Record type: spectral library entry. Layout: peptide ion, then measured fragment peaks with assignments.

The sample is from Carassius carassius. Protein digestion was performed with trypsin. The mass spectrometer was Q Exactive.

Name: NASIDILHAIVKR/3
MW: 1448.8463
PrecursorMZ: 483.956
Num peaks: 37
158.093 254 a2
159.873 27
162.480 77
169.061 28 b2-NH3
173.128 66 internal SI-CO
175.119 186 y1
183.854 26
186.087 77 b2
191.412 29
201.123 82 internal SI
229.118 53 internal ID
261.121 34
286.184 45
308.187 45
316.150 85 internal SID
320.327 47
383.683 43
401.232 44
418.637 59
418.778 74 y7++
448.242 49
488.318 52
497.345 87
514.236 49
515.368 79 y4
533.331 23
586.406 400 y5
589.376 102 y10++
649.898 217
673.401 75
723.464 999 y6
836.554 244 y7
947.212 73
1064.660 569 y9
1074.643 82
1197.655 84
1264.769 775 y11
Estimated probability: 0.99

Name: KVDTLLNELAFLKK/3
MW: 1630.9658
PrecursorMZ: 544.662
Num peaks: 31
162.560 394
201.124 481
244.093 175 internal NE
244.119 79
247.537 88
250.749 81
275.207 199 y2
301.140 208
315.008 100
332.199 143 internal LAF
337.180 100
388.291 152 y3
418.725 245
420.769 142
471.325 123
481.267 135
495.933 126
524.099 161
535.361 202 y4
539.319 195 b5-H2O
546.899 247
557.329 368 b5
606.403 999 y5
643.539 145
650.214 519
650.669 197
719.479 680 y6
913.500 597 b8
944.591 192
962.565 257 y8
1327.216 249
Estimated probability: 0.99

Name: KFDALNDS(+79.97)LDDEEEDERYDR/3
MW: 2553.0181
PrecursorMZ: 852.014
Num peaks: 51
162.559 32
162.571 15
162.619 10
168.320 10
169.134 14
171.076 18
175.119 77 y1
197.128 17
226.155 32
242.113 14
244.164 21
264.222 16
305.158 20 y4++
338.439 16
364.064 16
369.680 22 y5++
391.419 19
418.757 35
435.199 20 y3-H2O
546.968 27
575.320 22 b5
620.757 23 y9++
621.259 70
644.886 21
648.359 30
650.261 37
678.275 87 y10++
702.336 29
727.707 31
781.916 24
792.319 35 y12++
802.897 75
803.411 25
809.758 27
813.692 32
819.346 22 parent-H3PO4+++
820.365 28
826.839 73 y13-H3PO4++
827.352 30
846.326 35 parent-NH3+++
878.434 27
885.365 30
932.841 30
941.872 40
947.177 27
1033.424 36 y17-H3PO4++
1033.940 70
1060.512 135
1090.959 29 y18-H3PO4++
1164.978 109
2456.039 999
Estimated probability: 0.99